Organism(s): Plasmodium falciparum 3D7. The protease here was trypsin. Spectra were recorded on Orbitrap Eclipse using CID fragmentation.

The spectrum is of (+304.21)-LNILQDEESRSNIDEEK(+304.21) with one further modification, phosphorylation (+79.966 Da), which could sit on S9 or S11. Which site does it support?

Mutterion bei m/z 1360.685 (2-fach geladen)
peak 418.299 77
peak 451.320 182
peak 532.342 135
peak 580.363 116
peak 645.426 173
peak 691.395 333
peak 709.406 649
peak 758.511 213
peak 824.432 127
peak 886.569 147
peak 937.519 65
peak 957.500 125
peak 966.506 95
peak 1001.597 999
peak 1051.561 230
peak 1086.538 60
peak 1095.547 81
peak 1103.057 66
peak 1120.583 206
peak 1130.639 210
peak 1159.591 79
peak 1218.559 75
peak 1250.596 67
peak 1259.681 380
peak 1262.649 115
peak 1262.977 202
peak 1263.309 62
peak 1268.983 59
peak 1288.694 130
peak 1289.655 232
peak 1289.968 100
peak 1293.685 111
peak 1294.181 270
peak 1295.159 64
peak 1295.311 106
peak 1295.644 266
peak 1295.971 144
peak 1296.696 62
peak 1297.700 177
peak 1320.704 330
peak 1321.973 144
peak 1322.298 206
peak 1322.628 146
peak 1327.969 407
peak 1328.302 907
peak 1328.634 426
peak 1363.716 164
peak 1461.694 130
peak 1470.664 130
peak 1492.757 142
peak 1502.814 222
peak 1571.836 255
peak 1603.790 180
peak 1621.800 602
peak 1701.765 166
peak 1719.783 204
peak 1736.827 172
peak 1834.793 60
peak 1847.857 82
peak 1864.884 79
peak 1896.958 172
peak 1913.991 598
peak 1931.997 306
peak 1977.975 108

Assigned site S11: (+304.21)-LNILQDEESRS(+79.97)NIDEEK(+304.21). The observation of y7 at 1218.559 and b10 at 1502.814 is consistent with S11 and inconsistent with S9.

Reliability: 99%
Labelled peaks:
| m/z | ion |
|---|---|
| 451.320 | y1 |
| 580.363 | y2 |
| 709.406 | y3 |
| 824.432 | y4 |
| 937.519 | y5 |
| 1051.561 | y6 |
| 1218.559 | y7 |
| 1461.694 | y9 |
| 1719.783 | y11 |
| 1834.793 | y12 |
| 418.299 | b1 |
| 532.342 | b2 |
| 645.426 | b3 |
| 758.511 | b4 |
| 886.569 | b5 |
| 1001.597 | b6 |
| 1130.639 | b7 |
| 1259.681 | b8 |
| 1502.814 | b10 |
| 691.395 | y3-H2O |
| 1120.583 | y7-H3PO4 |
| 1363.716 | y9-H3PO4 |
| 1492.757 | y10-H3PO4 |
| 1621.800 | y11-H3PO4 |
| 1701.765 | y11-H2O |
| 1736.827 | y12-H3PO4 |
| 1864.884 | y13-H3PO4 |
| 1977.975 | y14-H3PO4 |
| 1103.057 | y16-H3PO4++ |
| 1571.836 | b11-H3PO4 |
| 1913.991 | b14-H3PO4 |
| 957.500 | b14-H3PO4++ |
| 1086.538 | b16-H3PO4++ |